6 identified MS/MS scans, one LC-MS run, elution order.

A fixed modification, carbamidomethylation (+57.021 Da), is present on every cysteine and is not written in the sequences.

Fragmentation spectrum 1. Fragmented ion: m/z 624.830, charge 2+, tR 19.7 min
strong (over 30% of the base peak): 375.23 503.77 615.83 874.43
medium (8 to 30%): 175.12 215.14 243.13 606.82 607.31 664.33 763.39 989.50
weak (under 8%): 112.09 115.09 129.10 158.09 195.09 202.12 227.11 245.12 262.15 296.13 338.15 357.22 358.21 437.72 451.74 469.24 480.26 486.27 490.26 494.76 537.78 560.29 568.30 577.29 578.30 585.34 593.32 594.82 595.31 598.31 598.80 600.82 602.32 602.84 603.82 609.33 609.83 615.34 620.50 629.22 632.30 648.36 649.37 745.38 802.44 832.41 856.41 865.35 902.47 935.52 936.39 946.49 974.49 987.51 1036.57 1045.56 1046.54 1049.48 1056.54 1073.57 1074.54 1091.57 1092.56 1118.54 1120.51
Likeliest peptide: LESRVSSDLSR
Estimated confidence: almost certain
Alternative assignments: none
Molecular formula: C50H89N17O20 | Calculated monoisotopic mass: 1247.6470 Da | Share of listed intensity explained: 76%
Peaks accounted for:
immonium R-NH3: 112.09
y1-NH3: 158.09
y1: 175.12
a2: 215.14
b2: 243.13
y2-NH3: 245.12
y2: 262.15
y3-H2O: 357.22
y3-NH3: 358.21
y3: 375.23
b8^2: 437.72
y8-NH3^2: 451.74
b4-NH3: 469.24
b4: 486.27
y4: 490.26
y9-H2O^2: 494.76
y9^2: 503.77
y5: 577.29
b5: 585.34
p-H2O^2: 615.83
y6: 664.33
y7-H2O: 745.38
y7: 763.39
b8-H2O: 856.41
b8: 874.43
y8-NH3: 902.47
b9: 987.51
y9-NH3: 989.50
a10: 1046.54
b10-H2O: 1056.54
b10: 1074.54
y10-NH3: 1118.54

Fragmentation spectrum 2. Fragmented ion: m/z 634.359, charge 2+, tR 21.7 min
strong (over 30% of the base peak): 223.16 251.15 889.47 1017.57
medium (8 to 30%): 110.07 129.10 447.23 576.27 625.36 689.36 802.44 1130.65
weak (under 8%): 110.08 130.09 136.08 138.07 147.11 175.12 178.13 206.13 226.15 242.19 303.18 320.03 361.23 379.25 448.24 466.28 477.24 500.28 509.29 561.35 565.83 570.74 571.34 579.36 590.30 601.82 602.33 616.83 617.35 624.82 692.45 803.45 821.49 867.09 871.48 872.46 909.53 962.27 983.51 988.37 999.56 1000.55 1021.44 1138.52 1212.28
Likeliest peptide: HLKSLLEGSQR
Estimated confidence: almost certain
Alternative assignments: none
Molecular formula: C54H94N18O17 | Calculated monoisotopic mass: 1266.7044 Da | Share of listed intensity explained: 85%
Peaks accounted for:
immonium H: 110.07
y1: 175.12
a2: 223.16
internal-LK: 242.19
b2: 251.15
y2: 303.18
b3-H2O: 361.23
b3: 379.25
y4: 447.23
b4: 466.28
y9-H2O^2: 500.28
y9^2: 509.29
b5-H2O: 561.35
y10^2: 565.83
y5: 576.27
b5: 579.36
y6: 689.36
b6: 692.45
y7: 802.44
b7: 821.49
y8: 889.47
y9-H2O: 999.56
y9-NH3: 1000.55
y9: 1017.57
y10: 1130.65

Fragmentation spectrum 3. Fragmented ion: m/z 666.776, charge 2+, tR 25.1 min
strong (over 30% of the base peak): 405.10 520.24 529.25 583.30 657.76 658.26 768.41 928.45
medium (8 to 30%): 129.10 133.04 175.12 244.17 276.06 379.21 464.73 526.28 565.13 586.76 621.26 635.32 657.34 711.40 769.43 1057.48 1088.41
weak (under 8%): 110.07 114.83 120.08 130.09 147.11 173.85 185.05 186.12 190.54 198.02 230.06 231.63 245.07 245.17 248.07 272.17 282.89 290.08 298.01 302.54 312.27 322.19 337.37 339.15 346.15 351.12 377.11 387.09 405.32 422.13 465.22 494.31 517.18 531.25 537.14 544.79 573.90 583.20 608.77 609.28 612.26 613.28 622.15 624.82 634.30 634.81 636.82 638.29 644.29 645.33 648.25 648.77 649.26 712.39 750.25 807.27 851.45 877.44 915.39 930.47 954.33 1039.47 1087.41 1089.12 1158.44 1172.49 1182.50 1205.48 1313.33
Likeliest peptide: CDECGKGFGFR
Estimated confidence: almost certain
Alternative assignments: none
Molecular formula: C55H81N17O18S2 | Calculated monoisotopic mass: 1331.5387 Da | Share of listed intensity explained: 60%
Peaks accounted for:
immonium F: 120.08
a1: 133.04
y1: 175.12
internal-DE: 245.07
a2: 248.07
b2: 276.06
internal-EC: 290.08
y2: 322.19
internal-CGK: 346.15
a3: 377.11
y3: 379.21
b3: 405.10
y8^2: 464.73
y9-H2O^2: 520.24
y4: 526.28
y9^2: 529.25
y5: 583.30
y10^2: 586.76
b5: 622.15
p-NH3^2: 658.26
b6: 750.25
y7: 768.41
b7: 807.27
y8: 928.45
y9-H2O: 1039.47
y9: 1057.48
b10: 1158.44

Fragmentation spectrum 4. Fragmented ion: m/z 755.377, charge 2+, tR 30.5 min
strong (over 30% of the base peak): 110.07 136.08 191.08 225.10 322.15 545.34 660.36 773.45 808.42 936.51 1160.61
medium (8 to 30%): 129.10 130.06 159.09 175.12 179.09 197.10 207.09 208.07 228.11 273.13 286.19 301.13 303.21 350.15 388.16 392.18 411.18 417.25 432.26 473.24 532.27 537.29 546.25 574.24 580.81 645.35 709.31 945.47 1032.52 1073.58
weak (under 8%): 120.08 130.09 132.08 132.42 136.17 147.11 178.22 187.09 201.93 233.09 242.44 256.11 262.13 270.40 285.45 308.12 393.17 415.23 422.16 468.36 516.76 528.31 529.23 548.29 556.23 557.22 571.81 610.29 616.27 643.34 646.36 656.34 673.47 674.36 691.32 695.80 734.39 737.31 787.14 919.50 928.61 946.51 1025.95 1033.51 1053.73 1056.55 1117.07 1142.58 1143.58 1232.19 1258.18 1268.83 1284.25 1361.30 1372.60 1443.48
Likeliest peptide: YWSHYIDIERK
Estimated confidence: almost certain
Alternative assignments: none
Molecular formula: C71H100N18O19 | Calculated monoisotopic mass: 1508.7412 Da | Share of listed intensity explained: 61%
Peaks accounted for:
immonium H: 110.07
y1-H2O: 129.10
y1-NH3: 130.09
immonium Y: 136.08
y1: 147.11
immonium W: 159.09
internal-SH-CO: 197.10
internal-SH-H2O: 207.09
internal-SH: 225.10
y2-NH3: 286.19
y2: 303.21
a2: 322.15
b2: 350.15
internal-SHY: 388.16
internal-YID: 392.18
internal-WSH-H2O: 393.17
internal-WSH: 411.18
y3-NH3: 415.23
y3: 432.26
y4-NH3: 528.31
y8^2: 537.29
y4: 545.34
a4: 546.25
b4-H2O: 556.23
b4: 574.24
y9^2: 580.81
y5-NH3: 643.34
y5: 660.36
a5: 709.31
b5: 737.31
y6: 773.45
y7: 936.51
y8-NH3: 1056.55
y8: 1073.58
y9-NH3: 1143.58
y9: 1160.61

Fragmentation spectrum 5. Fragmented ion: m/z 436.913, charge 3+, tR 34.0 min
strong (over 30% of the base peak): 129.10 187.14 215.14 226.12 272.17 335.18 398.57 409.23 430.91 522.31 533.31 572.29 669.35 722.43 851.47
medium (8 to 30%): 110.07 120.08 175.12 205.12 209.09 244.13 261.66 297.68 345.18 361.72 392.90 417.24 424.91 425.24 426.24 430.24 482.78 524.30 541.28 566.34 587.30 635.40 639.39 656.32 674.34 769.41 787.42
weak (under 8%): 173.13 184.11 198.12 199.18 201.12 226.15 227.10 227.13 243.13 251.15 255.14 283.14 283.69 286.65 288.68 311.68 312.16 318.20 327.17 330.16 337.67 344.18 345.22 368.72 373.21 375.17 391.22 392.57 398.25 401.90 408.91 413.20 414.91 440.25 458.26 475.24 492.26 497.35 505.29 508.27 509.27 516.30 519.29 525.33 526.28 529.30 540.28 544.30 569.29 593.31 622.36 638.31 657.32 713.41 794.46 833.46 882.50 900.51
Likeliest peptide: DKTLESILHPR
Estimated confidence: almost certain
Alternative assignments: none
Molecular formula: C57H97N17O18 | Calculated monoisotopic mass: 1307.7197 Da | Share of listed intensity explained: 68%
Peaks accounted for:
immonium H: 110.07
internal-SI-CO: 173.13
y1: 175.12
internal-TL-CO: 187.14
internal-SI: 201.12
y3^2: 205.12
internal-TL: 215.14
b2-H2O: 226.12
b2-NH3: 227.10
internal-LE: 243.13
b2: 244.13
internal-LH: 251.15
y2-NH3: 255.14
y4^2: 261.66
y2: 272.17
internal-LES-H2O: 312.16
y5^2: 318.20
b3-H2O: 327.17
internal-LES: 330.16
b6^2: 337.67
internal-TLE: 344.18
b3: 345.18
y6^2: 361.72
y3-H2O: 391.22
y10^3: 398.57
y3: 409.23
y7-H2O^2: 417.24
y7^2: 426.24
p-H2O^3: 430.91
b4-H2O: 440.25
b4: 458.26
y8^2: 482.78
y4-NH3: 505.29
b9^2: 519.29
y4: 522.31
y9-H2O^2: 524.30
y9^2: 533.31
b5: 587.30
y5: 635.40
b6-H2O: 656.32
b6: 674.34
y6: 722.43
b7-H2O: 769.41
b7: 787.42
y7-H2O: 833.46
y7: 851.47
b8-H2O: 882.50
b8: 900.51

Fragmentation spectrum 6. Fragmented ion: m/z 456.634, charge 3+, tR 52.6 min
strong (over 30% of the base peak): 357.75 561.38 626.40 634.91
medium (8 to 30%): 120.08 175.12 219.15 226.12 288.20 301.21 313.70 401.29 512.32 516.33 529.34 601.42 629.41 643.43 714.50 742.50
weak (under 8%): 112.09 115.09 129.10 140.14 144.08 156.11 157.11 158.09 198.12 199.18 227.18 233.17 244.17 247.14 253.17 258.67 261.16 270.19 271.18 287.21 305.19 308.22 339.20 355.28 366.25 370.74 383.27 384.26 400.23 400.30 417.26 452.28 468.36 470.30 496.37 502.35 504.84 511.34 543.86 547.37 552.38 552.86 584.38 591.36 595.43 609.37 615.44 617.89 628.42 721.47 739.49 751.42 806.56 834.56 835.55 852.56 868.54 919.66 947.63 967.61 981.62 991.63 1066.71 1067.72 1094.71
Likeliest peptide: VFLRLLPQLLR
Estimated confidence: almost certain
Alternative assignments: none
Molecular formula: C66H114N18O13 | Calculated monoisotopic mass: 1366.8813 Da | Share of listed intensity explained: 81%
Peaks accounted for:
immonium R-NH3: 112.09
immonium F: 120.08
y1-H2O: 157.11
y1-NH3: 158.09
y1: 175.12
internal-PQ-CO: 198.12
internal-LL-CO: 199.18
a2: 219.15
internal-PQ: 226.12
internal-LL: 227.18
internal-FL-CO: 233.17
b2: 247.14
b4^2: 258.67
internal-FL: 261.16
y2-H2O: 270.19
y2-NH3: 271.18
y2: 288.20
y5-NH3^2: 305.19
y5^2: 313.70
internal-LPQ: 339.20
y3-H2O: 383.27
y3-NH3: 384.26
y3: 401.29
internal-FLR: 417.26
internal-LLPQ: 452.28
y8^2: 504.84
y4-H2O: 511.34
y4-NH3: 512.32
b4: 516.33
y4: 529.34
y9-NH3^2: 552.86
y9^2: 561.38
a5: 601.42
y5-NH3: 609.37
y5: 626.40
b5: 629.41
y10^2: 634.91
a6: 714.50
y6: 739.49
b6: 742.50
y7: 852.56
b8: 967.61

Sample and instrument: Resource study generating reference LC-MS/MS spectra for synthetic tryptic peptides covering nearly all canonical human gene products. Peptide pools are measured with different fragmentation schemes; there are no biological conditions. Conditions of this sample: run type: standard. Fragmentation mode: HCD. No biological sample was used; the peptides were synthesised.